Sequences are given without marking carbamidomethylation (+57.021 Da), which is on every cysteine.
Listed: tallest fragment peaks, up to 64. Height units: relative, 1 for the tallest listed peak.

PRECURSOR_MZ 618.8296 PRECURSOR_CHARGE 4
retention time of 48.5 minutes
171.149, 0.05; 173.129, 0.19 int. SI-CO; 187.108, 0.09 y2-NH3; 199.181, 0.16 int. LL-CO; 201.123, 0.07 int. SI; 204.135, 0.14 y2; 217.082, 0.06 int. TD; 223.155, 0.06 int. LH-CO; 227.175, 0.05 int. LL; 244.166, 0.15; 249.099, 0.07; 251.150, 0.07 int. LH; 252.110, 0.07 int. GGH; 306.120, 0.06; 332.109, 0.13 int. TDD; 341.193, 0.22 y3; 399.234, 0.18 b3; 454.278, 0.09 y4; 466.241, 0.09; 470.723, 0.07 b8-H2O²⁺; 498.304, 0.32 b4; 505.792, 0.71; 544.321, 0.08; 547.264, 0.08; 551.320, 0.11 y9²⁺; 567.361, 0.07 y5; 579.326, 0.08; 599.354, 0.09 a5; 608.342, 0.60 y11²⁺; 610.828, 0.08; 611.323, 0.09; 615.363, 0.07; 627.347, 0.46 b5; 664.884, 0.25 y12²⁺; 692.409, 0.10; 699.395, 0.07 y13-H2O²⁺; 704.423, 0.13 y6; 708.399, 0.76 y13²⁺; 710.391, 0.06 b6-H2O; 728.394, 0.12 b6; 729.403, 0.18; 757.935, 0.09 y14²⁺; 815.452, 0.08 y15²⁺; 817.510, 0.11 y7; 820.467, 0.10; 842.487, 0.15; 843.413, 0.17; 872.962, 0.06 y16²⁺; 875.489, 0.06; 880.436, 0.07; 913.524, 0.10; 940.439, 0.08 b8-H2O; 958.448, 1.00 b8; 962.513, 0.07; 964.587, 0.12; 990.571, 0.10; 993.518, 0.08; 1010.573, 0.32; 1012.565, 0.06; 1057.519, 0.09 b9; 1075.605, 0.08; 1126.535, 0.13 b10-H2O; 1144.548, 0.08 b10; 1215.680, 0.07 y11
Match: RIEVETDDVSIGGHFLHLLHGK (99%)
Modified residues: none | Theoretical neutral mass: 2471.2921 Da | Bond coverage: 16 of 21 | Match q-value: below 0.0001 | Protein: Citrate synthase (prpC, A0A6L9JNE0) | Protein positions: 158-179 | Protein's organism: Photorhabdus laumondii | Precursor neutral mass: 2471.289 Da | Order not fixed by the main ion series: R1-E3, H14-F15, G21-K22

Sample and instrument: The sample analysed here came from Photorhabdus laumondii. Enzyme: trypsin. The mass spectrometer used for acquisition was Q Exactive.